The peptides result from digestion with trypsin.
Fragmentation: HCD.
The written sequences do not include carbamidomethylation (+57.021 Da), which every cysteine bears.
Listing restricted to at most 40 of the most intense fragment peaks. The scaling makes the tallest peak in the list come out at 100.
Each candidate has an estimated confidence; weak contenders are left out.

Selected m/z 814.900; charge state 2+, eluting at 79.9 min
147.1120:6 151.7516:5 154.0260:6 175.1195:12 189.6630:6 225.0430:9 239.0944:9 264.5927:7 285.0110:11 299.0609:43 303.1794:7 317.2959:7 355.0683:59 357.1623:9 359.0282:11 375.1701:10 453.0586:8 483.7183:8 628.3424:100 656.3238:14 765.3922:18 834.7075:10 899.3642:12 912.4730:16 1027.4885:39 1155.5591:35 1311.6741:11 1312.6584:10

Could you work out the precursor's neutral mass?
The neutral mass is 1627.785 Da, from (m/z − 1.00728) × 2.

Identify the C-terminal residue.
R (arginine).

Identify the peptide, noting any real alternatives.
VSMGVQDFHPEVQR (99%)

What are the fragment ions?
175.1195 y1, 303.1794 y2, 357.1623 b4-H2O, 375.1701 b4, 628.3424 y5, 656.3238 y11++, 765.3922 y6, 912.4730 y7, 1027.4885 y8, 1155.5591 y9